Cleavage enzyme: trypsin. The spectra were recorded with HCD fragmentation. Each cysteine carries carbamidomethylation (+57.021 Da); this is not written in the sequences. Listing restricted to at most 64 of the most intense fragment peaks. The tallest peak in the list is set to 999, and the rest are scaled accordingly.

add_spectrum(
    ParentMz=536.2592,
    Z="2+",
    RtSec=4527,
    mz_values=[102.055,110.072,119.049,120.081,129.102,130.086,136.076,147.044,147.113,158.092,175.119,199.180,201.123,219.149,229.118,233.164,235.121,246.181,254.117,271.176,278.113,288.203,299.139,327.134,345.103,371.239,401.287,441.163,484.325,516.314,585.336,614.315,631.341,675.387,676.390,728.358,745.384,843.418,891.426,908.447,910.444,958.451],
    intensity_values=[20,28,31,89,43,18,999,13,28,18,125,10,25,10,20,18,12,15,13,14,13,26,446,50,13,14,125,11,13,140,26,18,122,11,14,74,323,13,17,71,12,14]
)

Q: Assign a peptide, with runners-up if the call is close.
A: YYNN[+0.9840]DLLR
Confidence in the match: near certain
Other possibilities: nothing close

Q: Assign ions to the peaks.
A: 175.12 is y1; 288.20 is y2; 401.29 is y3; 516.31 is y4; 631.34 is y5; 745.38 is y6; 908.45 is y7; 327.13 is b2; 158.09 is y1-NH3; 271.18 is y2-NH3; 614.32 is y5-NH3; 728.36 is y6-NH3; 891.43 is y7-NH3; 299.14 is a2; 201.12 is int(DL-CO); 229.12 is int(DL); 278.11 is int(YN); 345.10 is int(NN[+0.9840]D); 136.08 is Imm-Y

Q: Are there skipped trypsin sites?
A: Count: 0.

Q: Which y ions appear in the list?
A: y1, y2, y3, y4, y5, y6 and y7.

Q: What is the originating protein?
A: Solute carrier organic anion transporter family member 2B1 (SLCO2B1, O94956), residues 641 to 648.

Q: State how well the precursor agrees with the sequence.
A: Compared with the calculated m/z (536.2589), the error amounts to +0.5 ppm.